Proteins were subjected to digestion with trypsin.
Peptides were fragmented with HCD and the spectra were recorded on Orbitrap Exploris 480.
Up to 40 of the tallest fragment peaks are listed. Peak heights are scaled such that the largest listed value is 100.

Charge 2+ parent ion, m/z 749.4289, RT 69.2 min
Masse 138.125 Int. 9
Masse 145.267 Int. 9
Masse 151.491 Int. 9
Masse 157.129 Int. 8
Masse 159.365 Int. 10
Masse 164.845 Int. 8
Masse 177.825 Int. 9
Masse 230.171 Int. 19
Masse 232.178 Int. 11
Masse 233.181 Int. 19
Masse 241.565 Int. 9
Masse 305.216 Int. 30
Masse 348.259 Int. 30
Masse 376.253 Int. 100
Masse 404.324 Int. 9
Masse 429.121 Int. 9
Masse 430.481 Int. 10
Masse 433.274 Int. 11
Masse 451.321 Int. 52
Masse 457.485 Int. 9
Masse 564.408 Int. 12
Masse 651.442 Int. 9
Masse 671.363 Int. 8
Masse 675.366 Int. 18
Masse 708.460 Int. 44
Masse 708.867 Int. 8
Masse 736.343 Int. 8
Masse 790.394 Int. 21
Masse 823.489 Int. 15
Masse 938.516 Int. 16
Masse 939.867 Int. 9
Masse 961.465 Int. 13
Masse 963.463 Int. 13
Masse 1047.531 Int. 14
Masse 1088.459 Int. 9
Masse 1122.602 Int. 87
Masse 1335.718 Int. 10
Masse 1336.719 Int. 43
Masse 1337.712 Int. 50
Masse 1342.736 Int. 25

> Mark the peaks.
451.321 (y1+ +K(tmtpro)); 564.408 (y2+ +L); 651.442 (y3+ +S); 708.460 (y4+ +G); 823.489 (y5+ +D); 938.516 (y6+ +D); 1122.602 (y8+ +PS); 376.253 (b1+ +(tmtpro)-A); 675.366 (b4+ +PSD); 790.394 (b5+ +D); 1047.531 (b8+ +GSL); 348.259 (a1+); 305.216 (tag ion)

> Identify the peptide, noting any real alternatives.
(tmtpro)-APSDDGSLK(tmtpro), 0.99

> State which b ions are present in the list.
b1, b4, b5 and b8.

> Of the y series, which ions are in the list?
y1, y2, y3, y4, y5, y6 and y8.

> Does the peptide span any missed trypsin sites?
None were missed.

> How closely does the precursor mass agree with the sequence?
By calculation the m/z is 749.4239, which means an error of +6.7 ppm.